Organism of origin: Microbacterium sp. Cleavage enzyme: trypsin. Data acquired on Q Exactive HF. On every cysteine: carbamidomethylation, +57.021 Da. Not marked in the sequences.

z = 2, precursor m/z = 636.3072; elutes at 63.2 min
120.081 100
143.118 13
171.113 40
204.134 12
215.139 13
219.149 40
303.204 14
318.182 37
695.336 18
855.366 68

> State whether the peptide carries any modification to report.
No, none to report.

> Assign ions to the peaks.
y2 204.13; y3 303.20; y7 695.34; y8 855.37; b2 171.11; b3 318.18; a2 143.12; imm. F 120.08

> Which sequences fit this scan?
VAFVCGYGDVGK (99%)

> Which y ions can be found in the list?
y2, y3, y7 and y8.